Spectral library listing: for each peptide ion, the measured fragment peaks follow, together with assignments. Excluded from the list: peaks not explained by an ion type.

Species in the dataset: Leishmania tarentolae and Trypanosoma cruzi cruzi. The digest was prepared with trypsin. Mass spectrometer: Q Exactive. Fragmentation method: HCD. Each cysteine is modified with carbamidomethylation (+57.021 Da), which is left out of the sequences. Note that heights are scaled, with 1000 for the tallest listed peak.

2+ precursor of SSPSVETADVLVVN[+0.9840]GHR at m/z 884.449
175.119:588 (y1)
341.145:332 (b4-18)
369.199:792 (y3)
413.204:517 (internal PSVE)
583.295:480 (y5)
682.365:426 (y6)
795.453:777 (y7)
797.418:275 (y15^2+)
1009.545:409 (y9)
1080.583:469 (y10)
1181.631:766 (y11)
1310.673:1000 (y12)
Match probability: 98%

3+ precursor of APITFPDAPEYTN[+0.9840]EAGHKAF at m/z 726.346
166.086:118 (y1)
169.097:1000 (b2)
183.149:496 (internal PI-28)
195.088:108 (internal GH)
199.108:255 (internal PE-28)
200.138:96 (internal KA)
211.144:228 (internal PI)
213.087:333 (internal PD)
221.129:266 (internal TF-28)
227.102:392 (internal PE)
237.122:130 (y2)
249.124:132 (internal TF)
264.171:91 (b3-18)
282.181:187 (b3)
284.124:557 (internal PDA)
294.181:322 (internal PIT-18)
312.193:134 (internal PIT)
323.180:104 (internal GHK)
365.217:413 (y3)
383.229:240 (b4)
394.221:126 (internal AGHK)
459.263:97 (internal PITF)
502.299:87 (a5)
510.219:167 (internal PDAPE)
512.284:130 (b5-18)
530.296:102 (b5)
559.298:128 (y5)
630.335:270 (y6)
759.376:141 (y7)
795.400:134 (b8-18)
813.413:257 (b8)
874.408:355 (y8)
897.894:110 (y16^2+)
975.456:407 (y9)
1039.518:241 (b10)
1138.527:194 (y10)
Match probability: 99%

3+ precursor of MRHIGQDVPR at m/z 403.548
84.045:88 (Imm-Q-17)
86.097:1000 (Imm-L/I)
101.071:92 (Imm-Q)
104.053:83 (Imm-M)
110.071:125 (Imm-H)
112.087:40 (Imm-R-17)
158.092:27 (y1-17)
175.119:201 (y1)
186.087:31 (internal GQ)
255.145:111 (y2-17)
271.122:36 (b2-17)
272.172:210 (y2)
288.148:109 (b2)
371.242:177 (y3)
397.212:28 (a3)
408.182:28 (b3-17)
419.702:22 (b7^2+)
425.208:397 (b3)
469.242:22 (b8^2+)
486.267:150 (y4)
538.292:29 (b4)
595.315:51 (b5)
597.301:45 (y5-17)
614.325:61 (y5)
654.319:77 (y6-17)
671.348:231 (y6)
Match probability: 99%

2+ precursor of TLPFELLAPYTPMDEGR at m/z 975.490
175.119:25 (y1)
187.144:94 (a2)
215.139:40 (b2)
217.133:167 (internal PF-28)
232.141:55 (y2)
243.134:21 (internal EL)
245.128:205 (internal PF)
277.118:18 (internal FE)
312.191:15 (b3)
356.219:16 (internal ELL)
361.182:171 (y3)
374.171:451 (internal PFE)
390.201:35 (internal FEL)
441.249:15 (b4-18)
459.261:61 (b4)
476.212:21 (y4)
487.255:350 (internal LPFE)
570.290:103 (b5-18)
588.302:28 (b5)
600.338:139 (internal PFELL)
671.376:115 (internal PFELLA)
673.393:23 (a6)
683.374:120 (b6-18)
687.277:20 (y6-17)
701.387:44 (b6)
704.302:87 (y6)
796.460:51 (b7-18)
805.350:31 (y7)
867.498:45 (b8-18)
968.417:30 (y8)
1047.458:18 (y9-18)
1065.467:1000 (y9)
1118.486:27 (y10-18)
1136.503:407 (y10)
1249.588:197 (y11)
1362.673:94 (y12)
1491.716:21 (y13)
1492.729:21 (y13 isotope)
1638.779:19 (y14)
1735.846:27 (y15)
Match probability: 99%